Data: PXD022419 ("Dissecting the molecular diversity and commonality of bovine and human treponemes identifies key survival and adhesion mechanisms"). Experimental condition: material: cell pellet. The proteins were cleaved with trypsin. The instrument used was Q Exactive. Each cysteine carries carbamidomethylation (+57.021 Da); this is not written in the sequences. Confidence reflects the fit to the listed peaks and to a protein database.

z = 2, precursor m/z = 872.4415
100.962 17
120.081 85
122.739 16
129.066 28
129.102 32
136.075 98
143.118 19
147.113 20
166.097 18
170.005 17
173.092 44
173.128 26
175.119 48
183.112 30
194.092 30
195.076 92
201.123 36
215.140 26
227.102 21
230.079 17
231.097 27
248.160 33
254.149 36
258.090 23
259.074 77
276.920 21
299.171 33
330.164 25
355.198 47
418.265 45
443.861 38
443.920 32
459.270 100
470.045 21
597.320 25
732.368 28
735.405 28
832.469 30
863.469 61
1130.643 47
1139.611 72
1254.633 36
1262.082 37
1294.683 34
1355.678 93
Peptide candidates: {"QM[+15.9949]ITDYIQYLGNLR": 0.99}
Molecular formula: C77H122N20O24S; Precursor mass error: +1.3 ppm; Explained intensity: 37%; Backbone bonds with an ion: 7 of 13; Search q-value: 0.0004; Protein: Ribonucleoside-diphosphate reductase subunit beta (nrdB, A0A0B7GXB1); Protein positions: 284-297; Residues whose order the peaks leave open: Q1-I3, Y6-I7, Y9-L10, G11-L13
Identified fragments:
175.12 y1
459.27 y4
735.41 y6
863.47 y7
1139.61 y9
1254.63 y10
1355.68 y11
258.09 b2-H2O
259.07 b2-NH3
330.16 int(ITD)
136.08 Imm-Y